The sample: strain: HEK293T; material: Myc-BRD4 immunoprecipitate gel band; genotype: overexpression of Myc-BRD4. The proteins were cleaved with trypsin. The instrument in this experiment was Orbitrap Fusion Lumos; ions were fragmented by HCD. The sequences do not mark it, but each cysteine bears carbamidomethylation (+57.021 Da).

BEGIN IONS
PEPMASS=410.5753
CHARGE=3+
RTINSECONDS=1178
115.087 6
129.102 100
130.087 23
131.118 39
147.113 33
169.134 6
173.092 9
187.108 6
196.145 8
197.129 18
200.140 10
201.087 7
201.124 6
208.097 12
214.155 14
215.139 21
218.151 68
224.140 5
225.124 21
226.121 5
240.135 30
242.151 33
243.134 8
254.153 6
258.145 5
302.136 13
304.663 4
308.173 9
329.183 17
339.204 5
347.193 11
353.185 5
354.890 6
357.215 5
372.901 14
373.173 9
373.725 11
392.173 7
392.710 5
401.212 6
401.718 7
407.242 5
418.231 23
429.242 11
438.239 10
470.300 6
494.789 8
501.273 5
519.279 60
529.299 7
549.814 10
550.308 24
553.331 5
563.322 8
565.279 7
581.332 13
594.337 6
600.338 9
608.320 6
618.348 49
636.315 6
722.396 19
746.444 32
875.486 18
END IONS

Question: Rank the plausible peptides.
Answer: LQLEKVTAEAK (prob. 0.99)

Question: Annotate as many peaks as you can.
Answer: 129.102 is y1-H2O; 130.087 is y1-NH3; 147.113 is y1; 173.092 is int TA; 200.140 is y2-H2O; 201.087 is int AE; 201.124 is y2-NH3; 214.155 is a2; 215.139 is int LE-CO; 218.151 is y2; 224.140 is b2-H2O; 225.124 is b2-NH3; 240.135 is int EK-H2O; 242.151 is b2; 243.134 is int LE; 258.145 is int EK; 302.136 is int TAE; 329.183 is y3-H2O; 339.204 is int EKV-H2O; 347.193 is y3; 357.215 is int EKV; 373.173 is int TAEA; 373.725 is y7 2+; 418.231 is y4; 429.242 is y8-H2O 2+; 470.300 is int LEKV; 494.789 is y9 2+; 501.273 is y5-H2O; 519.279 is y5; 549.814 is y10-H2O 2+; 550.308 is y10-NH3 2+; 600.338 is y6-H2O; 618.348 is y6; 746.444 is y7; 875.486 is y8

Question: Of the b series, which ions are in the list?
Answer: b2.

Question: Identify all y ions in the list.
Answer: y1, y2, y3, y4, y5, y6, y7, y8 and y9.

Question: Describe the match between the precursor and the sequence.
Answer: m/z calculated: 410.5748. Resulting error: +1.1 ppm.